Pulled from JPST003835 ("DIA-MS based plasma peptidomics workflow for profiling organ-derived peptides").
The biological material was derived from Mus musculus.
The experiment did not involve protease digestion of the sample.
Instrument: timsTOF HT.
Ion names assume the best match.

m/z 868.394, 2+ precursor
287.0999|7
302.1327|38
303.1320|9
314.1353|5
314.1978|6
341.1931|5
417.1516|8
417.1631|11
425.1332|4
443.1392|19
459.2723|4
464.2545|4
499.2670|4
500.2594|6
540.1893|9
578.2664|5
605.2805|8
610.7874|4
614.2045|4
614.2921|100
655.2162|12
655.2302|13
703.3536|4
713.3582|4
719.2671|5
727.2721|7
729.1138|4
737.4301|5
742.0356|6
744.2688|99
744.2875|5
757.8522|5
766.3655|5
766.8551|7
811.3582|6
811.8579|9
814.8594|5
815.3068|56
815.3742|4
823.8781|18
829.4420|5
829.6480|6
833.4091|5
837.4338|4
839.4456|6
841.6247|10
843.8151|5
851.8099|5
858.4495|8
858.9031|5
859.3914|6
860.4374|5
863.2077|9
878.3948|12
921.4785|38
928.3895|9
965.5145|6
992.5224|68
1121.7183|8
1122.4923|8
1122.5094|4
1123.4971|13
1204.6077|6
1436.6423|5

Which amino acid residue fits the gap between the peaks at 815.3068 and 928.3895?
A residue mass of 113.0841, that of leucine or isoleucine (L/I), matches the observed gap of 113.0827.

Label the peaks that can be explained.
302.1327 (y3+); 417.1631 (y4+); 744.2688 (y7+); 815.3068 (y8+); 928.3895 (y9+); 1122.4923 (y11+); 341.1931 (b3+); 499.2670 (b5+); 614.2921 (b6+); 921.4785 (b9+); 992.5224 (b10+); 1204.6077 (b12+); 766.3655 (b15++); 823.8781 (b16++); 757.8522 (b15-NH3++); 814.8594 (b16-H2O++); 859.3914 (parent-H2O++); 443.1392 (internal-PDDD)

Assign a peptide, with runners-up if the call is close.
SPRASDPPLAPDDDPDA
ID confidence: 0.99

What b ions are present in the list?
b3, b5, b6, b9, b10, b12, b15 and b16.

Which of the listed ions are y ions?
y3, y4, y7, y8, y9 and y11.